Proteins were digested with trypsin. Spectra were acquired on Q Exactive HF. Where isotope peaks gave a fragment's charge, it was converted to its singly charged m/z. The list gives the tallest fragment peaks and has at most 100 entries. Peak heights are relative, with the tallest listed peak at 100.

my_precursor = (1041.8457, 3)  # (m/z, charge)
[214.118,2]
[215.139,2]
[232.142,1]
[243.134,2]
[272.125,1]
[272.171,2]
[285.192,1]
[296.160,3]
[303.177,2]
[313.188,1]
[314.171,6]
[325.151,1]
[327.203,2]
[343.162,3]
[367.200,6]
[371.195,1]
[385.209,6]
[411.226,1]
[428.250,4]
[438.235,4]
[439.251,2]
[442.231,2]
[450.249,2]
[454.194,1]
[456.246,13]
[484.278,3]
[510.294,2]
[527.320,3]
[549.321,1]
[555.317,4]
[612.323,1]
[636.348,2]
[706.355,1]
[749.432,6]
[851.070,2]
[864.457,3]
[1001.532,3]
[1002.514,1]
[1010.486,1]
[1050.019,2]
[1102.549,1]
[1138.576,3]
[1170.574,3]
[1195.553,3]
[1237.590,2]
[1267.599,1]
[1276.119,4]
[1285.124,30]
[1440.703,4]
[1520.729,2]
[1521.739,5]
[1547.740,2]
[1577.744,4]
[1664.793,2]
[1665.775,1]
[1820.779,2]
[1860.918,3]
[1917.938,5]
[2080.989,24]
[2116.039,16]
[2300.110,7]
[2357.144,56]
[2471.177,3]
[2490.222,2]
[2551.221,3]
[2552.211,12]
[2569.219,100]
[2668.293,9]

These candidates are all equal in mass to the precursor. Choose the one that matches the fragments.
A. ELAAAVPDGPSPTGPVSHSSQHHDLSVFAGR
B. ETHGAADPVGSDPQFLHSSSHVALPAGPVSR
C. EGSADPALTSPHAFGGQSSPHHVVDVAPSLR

Select A (ELAAAVPDGPSPTGPVSHSSQHHDLSVFAGR). Matching the b and y ions to the spectrum gives 25 for A, 0 for B and 1 for C.

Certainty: near certain, 99%
Peaks accounted for: 232.14 (y2 +GR), 303.18 (y3 +A), 450.25 (y4 +F), 549.32 (y5 +V), 636.35 (y6 +S), 749.43 (y7 +L), 864.46 (y8 +D), 1001.53 (y9 +H), 1138.58 (y10 +H), 1440.70 (y13 +SSQ), 1577.74 (y14 +H), 1664.79 (y15 +S), 1860.92 (y17 +PV), 1917.94 (y18 +G), 2116.04 (y20 +PT), 2300.11 (y22 +PS), 2357.14 (y23 +G), 2569.22 (y25 +PD), 1285.12 (y25++), 2668.29 (y26 +V), 243.13 (b2 +EL), 314.17 (b3 +A), 385.21 (b4 +A), 456.25 (b5 +A), 555.32 (b6 +V), 1050.02 (y20-NH3++), 1170.57 (y23-NH3++), 2551.22 (y25-H2O), 2552.21 (y25-NH3), 1276.12 (y25-H2O++), 296.16 (b3-H2O), 367.20 (b4-H2O), 438.24 (b5-H2O), 2471.18 (b25-NH3), 215.14 (a2), 428.25 (a5), 527.32 (a6), 214.12 (int AAA), 313.19 (int AAAV), 327.20 (int LAAA), 343.16 (int SPTG), 454.19 (int PDGPS)